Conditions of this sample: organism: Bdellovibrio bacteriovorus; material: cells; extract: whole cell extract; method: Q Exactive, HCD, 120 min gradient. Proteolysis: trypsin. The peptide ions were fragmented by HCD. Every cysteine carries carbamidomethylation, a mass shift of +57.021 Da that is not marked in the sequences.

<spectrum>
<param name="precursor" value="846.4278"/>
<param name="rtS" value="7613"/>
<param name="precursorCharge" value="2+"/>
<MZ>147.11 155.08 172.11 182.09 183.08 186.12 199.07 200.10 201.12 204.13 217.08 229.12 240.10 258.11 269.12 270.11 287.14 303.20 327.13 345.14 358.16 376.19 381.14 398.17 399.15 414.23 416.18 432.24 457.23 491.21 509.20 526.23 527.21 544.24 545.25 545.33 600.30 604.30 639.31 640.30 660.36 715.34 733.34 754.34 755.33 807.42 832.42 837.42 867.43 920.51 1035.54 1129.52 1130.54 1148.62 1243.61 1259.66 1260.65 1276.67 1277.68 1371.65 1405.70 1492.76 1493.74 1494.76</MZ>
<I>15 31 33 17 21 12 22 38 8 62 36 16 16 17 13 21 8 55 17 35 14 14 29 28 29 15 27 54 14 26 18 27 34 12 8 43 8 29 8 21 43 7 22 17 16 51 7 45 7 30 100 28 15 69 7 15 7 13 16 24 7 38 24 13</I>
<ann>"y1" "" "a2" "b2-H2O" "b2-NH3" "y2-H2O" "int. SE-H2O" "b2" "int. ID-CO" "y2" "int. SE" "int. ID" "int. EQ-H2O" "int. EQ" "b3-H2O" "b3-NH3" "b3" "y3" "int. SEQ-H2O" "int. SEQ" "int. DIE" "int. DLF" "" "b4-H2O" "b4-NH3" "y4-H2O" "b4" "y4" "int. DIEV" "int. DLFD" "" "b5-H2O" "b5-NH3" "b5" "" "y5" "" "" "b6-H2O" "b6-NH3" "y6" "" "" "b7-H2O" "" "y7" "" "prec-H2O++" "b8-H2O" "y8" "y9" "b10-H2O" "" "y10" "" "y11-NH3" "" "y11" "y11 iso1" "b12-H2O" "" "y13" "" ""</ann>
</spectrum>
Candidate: QASEQIDLFDIEVGK
Conf.: confident, 99%
PTMs: none; Theoretical neutral mass: 1690.8414 Da; Precursor error: -0.2 ppm; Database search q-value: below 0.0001; Precursor neutral mass: 1690.841 Da; Stretches of unproven order: Q1-A2